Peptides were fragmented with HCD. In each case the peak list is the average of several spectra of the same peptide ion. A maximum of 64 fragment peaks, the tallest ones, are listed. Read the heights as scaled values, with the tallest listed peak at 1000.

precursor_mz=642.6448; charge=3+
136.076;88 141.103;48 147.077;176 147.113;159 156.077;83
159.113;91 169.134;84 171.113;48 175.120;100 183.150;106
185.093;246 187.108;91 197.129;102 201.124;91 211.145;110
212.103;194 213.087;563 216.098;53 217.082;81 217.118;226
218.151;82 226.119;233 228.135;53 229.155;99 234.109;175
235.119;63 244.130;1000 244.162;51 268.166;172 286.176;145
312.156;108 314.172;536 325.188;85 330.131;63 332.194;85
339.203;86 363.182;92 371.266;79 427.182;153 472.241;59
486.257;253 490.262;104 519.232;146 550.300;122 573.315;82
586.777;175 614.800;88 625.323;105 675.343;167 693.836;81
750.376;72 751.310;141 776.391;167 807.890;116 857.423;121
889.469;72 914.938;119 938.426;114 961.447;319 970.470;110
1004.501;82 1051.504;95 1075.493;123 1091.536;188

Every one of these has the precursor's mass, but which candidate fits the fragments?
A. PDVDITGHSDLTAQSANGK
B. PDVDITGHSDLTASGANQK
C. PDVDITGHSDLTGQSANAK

C

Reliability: 99%
Matched peaks:
- y1+, 147.113
- y2+, 218.151
- y3+, 332.194
- y5+, 490.262
- y7+, 675.343
- y8+, 776.391
- y9+, 889.469
- y10+, 1004.501
- y11+, 1091.536
- y12++, 614.800
- y14++, 693.836
- y15++, 750.376
- y16++, 807.890
- y17++, 857.423
- y18++, 914.938
- b2+, 213.087
- b3+, 312.156
- b4+, 427.182
- b10++, 519.232
- y2-NH3+, 201.124
- a2+, 185.093
- int(DVD), 330.131